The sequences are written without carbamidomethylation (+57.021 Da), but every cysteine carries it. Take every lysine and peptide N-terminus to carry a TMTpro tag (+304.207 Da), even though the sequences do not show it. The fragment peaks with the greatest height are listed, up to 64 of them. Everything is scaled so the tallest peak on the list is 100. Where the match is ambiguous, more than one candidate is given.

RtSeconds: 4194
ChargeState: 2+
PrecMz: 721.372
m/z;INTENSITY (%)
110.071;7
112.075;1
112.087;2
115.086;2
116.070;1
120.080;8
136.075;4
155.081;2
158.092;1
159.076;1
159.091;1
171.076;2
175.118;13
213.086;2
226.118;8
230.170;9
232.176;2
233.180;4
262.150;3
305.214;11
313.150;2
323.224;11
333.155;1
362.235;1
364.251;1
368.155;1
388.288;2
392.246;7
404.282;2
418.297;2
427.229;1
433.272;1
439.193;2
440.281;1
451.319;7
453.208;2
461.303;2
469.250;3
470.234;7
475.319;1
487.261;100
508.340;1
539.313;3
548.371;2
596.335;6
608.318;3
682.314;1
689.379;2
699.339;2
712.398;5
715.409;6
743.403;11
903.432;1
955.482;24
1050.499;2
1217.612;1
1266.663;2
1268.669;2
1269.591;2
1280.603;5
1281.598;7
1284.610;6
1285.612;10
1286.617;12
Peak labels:
175.118	y1
262.150	y2
487.261	y4
699.339	y6
903.432	y8
1050.499	y9
392.246	b1
539.313	b2
596.335	b3
743.403	b4
955.482	b6
158.092	y1-NH3
469.250	y4-H2O
470.234	y4-NH3
682.314	y6-NH3
364.251	a1
715.409	a4
213.086	PD internal
226.118	PQ internal
313.150	PQS internal
112.087	R-NH3 immonium
120.080	F immonium
305.214	cleaved tag
Interpretation: SFGFPDPQSR
Estimated confidence: 99%
Modifications: only the fixed ones
Chemical formula: C59[13C]7H97N15[15N]2O19
Calculated mass: 1440.7322 Da
Matched intensity: 62%
Bond coverage: 7 of 9
Protein match: Hyaluronan and proteoglycan link protein 3 (HAPLN3, Q96S86)
Order taken from the database: P5-D6, P7-Q8

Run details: Biological source: Homo sapiens. Proteolysis: trypsin. Setup: Orbitrap Exploris 480, HCD.